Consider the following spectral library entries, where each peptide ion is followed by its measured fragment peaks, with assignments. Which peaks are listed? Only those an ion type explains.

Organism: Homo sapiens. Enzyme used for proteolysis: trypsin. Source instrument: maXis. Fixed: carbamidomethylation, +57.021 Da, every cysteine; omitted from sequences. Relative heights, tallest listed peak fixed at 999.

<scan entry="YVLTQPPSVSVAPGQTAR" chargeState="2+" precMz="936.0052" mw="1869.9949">
<mz_values>263.141 376.223 459.260 477.272 587.318 605.330 629.337 697.874 700.378 702.391 799.440 886.472 985.536 1169.631 1242.677 1266.683 1376.728 1394.732 1478.762 1495.787 1591.830</mz_values>
<intensity_values>17 20 42 33 72 173 108 13 32 21 13 45 20 85 24 999 43 36 10 18 11</intensity_values>
<assignment>"b2" "b3" "b4-H2O" "b4" "b5-H2O" "b5" "y6" "y14^2" "y7" "b6" "b7" "b8" "b9" "y12" "b12" "y13" "y14-H2O" "y14" "y15-NH3" "y15" "y16-NH3"</assignment>
</scan>
Estimated confidence: confident, 99%

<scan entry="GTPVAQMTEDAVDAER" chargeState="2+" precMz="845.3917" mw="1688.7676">
<mz_values>355.202 375.202 398.238 408.230 426.241 490.227 527.268 536.282 537.272 554.293 589.295 660.323 685.338 717.830 786.384 1005.447 1136.485 1264.542 1335.579 1531.710</mz_values>
<intensity_values>57 36 42 44 47 126 61 90 30 125 54 107 121 29 72 183 434 181 246 999</intensity_values>
<assignment>"b4" "y3" "a5" "b5-H2O" "b5" "y4" "PVAQM internal" "b6-H2O" "b6-NH3" "b6" "y5" "y6" "b7" "y13^2" "b8" "y9" "y10" "y11" "y12" "y14"</assignment>
</scan>
Estimated confidence: confident, 99%

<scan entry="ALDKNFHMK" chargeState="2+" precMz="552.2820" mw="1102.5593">
<mz_values>415.214 479.230 516.769 671.349 676.321 689.367 798.420 804.412 826.417 901.450 919.447 1014.518 1032.523</mz_values>
<intensity_values>242 65 304 141 490 201 193 240 542 115 999 201 63</intensity_values>
<assignment>"y3" "b8^2" "y8^2" "b6-H2O" "y5" "b6" "a7" "y6" "b7" "y7-H2O" "y7" "y8-H2O" "y8"</assignment>
</scan>
Estimated confidence: fairly confident, 90%